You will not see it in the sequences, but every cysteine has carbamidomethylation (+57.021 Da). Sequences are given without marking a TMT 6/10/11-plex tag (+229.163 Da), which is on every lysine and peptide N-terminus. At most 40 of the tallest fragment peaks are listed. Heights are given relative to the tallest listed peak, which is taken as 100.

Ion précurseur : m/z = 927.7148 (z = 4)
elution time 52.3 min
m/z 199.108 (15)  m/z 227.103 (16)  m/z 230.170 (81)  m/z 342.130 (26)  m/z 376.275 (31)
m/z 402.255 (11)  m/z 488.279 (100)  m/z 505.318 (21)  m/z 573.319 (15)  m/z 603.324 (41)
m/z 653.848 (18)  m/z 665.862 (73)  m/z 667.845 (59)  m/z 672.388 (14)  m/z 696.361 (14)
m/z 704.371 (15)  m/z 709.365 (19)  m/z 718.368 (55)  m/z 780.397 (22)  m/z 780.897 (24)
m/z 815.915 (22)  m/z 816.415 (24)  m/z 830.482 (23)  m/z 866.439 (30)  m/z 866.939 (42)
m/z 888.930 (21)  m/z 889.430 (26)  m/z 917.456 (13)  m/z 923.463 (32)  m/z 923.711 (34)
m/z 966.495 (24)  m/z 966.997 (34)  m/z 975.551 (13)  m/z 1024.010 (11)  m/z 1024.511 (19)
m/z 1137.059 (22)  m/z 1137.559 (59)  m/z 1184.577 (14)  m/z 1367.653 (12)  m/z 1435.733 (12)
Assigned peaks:
376.275,y1
505.318,y2
830.482,y5
665.862,y10(2+)
780.397,y13(2+)
815.915,y14(2+)
866.439,y15(2+)
966.495,y17(2+)
1024.010,y18(2+)
1137.059,y20(2+)
402.255,b3(2+)
975.551,b5
488.279,b5(2+)
603.324,b7(2+)
667.845,b8(2+)
1435.733,b9
718.368,b9(2+)
888.930,b12(2+)
709.365,b9-18(2+)
923.463,p-17(4+)
199.108,int(TP)
227.103,int(PE)
342.130,int(PED)
230.170,cleaved tag
780.897,y13(2+) iso1
816.415,y14(2+) iso1
866.939,y15(2+) iso1
889.430,b12(2+) iso1
923.711,p-17(4+) iso1
966.997,y17(2+) iso1
1024.511,y18(2+) iso1
1137.559,y20(2+) iso1
Peptide: SKEGDTEETPEDSLTAGGDTGGREPVEEK (0.99)
Mods: only the fixed ones
Calculated monoisotopic mass: 3706.8266 Da
Share of listed intensity explained: 90%
Cleavages seen: 14 of 28
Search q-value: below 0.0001
Measured neutral mass: 3706.830 Da

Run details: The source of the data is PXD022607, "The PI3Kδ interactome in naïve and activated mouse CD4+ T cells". The origin of the sample is Mus musculus. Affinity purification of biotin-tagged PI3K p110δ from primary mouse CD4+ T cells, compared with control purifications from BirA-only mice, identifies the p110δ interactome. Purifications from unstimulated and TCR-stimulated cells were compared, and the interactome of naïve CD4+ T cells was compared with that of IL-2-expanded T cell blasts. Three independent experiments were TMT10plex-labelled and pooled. Experimental condition: material: CD4+ T cell blasts; extract: streptavidin affinity purification; mixed: p110δ-AviTag vs control pull-down, unstimulated vs TCR-stimulated. Proteins were proteolysed with trypsin. Fragment spectra were generated by HCD and measured on Q Exactive Plus.